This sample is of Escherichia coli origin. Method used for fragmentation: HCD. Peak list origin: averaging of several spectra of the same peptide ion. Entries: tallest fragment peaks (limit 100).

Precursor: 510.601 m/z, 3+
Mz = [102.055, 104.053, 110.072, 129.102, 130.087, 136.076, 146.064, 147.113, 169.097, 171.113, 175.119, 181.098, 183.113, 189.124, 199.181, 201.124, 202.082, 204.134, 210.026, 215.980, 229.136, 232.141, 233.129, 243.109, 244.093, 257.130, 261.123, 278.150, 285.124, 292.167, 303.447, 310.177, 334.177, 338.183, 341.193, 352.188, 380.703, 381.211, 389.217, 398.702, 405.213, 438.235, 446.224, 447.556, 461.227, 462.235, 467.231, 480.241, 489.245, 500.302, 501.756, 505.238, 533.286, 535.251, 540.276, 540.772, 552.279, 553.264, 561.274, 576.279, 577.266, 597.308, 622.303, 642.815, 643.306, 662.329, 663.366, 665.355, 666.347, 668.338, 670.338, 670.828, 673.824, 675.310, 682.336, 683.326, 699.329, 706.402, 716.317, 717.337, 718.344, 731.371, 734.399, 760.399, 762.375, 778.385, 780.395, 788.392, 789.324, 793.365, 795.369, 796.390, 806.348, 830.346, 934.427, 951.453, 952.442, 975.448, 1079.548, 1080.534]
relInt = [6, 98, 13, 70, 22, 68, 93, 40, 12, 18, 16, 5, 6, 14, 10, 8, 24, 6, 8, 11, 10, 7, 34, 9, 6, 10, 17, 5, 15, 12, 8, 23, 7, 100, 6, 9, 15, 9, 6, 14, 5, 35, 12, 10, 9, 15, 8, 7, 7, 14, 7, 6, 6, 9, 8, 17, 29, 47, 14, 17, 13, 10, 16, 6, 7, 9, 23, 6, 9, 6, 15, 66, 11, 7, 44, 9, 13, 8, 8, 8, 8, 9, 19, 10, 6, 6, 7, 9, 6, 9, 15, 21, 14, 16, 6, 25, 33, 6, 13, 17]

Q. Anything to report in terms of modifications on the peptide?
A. No modifications to list.

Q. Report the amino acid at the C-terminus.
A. Lysine (K)

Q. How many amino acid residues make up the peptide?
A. Residues: 13.

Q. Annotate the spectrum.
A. 104.053 immonium M | 129.102 y1-H2O | 136.076 immonium Y | 147.113 y1 | 663.366 b5 | 130.087 y1-NH3 | 796.390 y7 | 734.399 b6 | 398.702 y7²⁺ | 500.302 b4 | 110.072 immonium H | 706.402 a6 | 334.177 internal-VYA | 778.385 y7-H2O | 204.134 y2 | 102.055 immonium E | 341.193 y3

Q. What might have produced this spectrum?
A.
- IRMVYAPTQEHGK - 0.99

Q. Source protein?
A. Phosphoenolpyruvate synthase (ppsA, P23538), residues 265 to 277.